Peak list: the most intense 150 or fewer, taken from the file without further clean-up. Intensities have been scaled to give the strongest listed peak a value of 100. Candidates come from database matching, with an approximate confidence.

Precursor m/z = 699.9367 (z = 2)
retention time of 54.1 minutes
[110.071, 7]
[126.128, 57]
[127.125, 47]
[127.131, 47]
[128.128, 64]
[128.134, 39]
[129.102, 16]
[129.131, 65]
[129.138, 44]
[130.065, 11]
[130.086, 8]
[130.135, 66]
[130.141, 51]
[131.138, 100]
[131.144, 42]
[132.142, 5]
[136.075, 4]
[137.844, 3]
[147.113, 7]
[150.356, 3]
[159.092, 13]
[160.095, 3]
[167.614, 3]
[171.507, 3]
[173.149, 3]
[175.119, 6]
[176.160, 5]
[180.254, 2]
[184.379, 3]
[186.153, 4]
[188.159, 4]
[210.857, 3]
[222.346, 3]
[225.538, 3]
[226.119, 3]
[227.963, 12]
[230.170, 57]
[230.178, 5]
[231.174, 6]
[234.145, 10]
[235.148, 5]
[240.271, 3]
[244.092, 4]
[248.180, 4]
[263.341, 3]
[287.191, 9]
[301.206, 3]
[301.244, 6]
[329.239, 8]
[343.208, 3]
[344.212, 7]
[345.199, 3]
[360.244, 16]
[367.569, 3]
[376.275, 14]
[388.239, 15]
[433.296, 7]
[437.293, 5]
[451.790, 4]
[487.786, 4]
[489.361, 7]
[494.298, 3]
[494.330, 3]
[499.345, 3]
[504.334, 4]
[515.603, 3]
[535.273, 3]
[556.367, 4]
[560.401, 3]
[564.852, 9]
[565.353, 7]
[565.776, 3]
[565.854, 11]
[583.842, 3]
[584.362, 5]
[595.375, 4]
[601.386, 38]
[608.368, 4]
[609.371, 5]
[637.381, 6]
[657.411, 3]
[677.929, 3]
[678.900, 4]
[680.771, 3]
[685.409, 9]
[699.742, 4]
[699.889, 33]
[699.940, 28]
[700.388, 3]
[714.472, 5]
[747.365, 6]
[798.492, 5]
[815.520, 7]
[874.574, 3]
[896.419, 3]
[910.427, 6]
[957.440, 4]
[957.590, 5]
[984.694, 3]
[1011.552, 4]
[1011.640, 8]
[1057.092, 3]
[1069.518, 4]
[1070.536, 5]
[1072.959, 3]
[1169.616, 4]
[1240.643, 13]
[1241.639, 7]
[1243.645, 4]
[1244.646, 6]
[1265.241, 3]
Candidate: [TMT6plex]-GTPVTLPAGK[TMT6plex]
Chance of being right: 99%
Formula: C58[13C]8H113N13[15N]2O17; Precursor mass error: -4.2 ppm; Matched intensity: 67%; Protein match: GH11113p (Galk, Q95U34); Species: Drosophila melanogaster; Observed mass: 1397.859 Da; Residues the ladder does not order: P3-V4
Peak labels:
126.128 → tag reporter
127.125 → tag reporter
127.131 → tag reporter
128.128 → tag reporter
128.134 → tag reporter
129.131 → tag reporter
129.138 → tag reporter
130.135 → tag reporter
130.141 → tag reporter
131.138 → tag reporter
131.144 → tag reporter
132.142 → tag reporter isotope
226.119 → int. PAG
230.170 → intact tag
231.174 → intact tag isotope
287.191 → b(1)
360.244 → a(2)
376.275 → y(1)
388.239 → b(2)
433.296 → y(2)
504.334 → y(3)
556.367 → a(4)
584.362 → b(4)
601.386 → y(4)
657.411 → a(5)
685.409 → b(5)
699.940 → prec++
714.472 → y(5)
798.492 → b(6)
815.520 → y(6)
1011.640 → y(8)

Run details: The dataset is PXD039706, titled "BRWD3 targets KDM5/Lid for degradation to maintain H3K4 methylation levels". The material is from Drosophila melanogaster. The sample: material: embryos; time: 18-24 h after egg laying; extract: anti-HA immunoprecipitation; mixed conditions: BRWD3-HA IP and Oregon-R control IP, 3 replicates each. Proteins were digested with trypsin. Note that the data were acquired on Orbitrap Fusion with HCD fragmentation.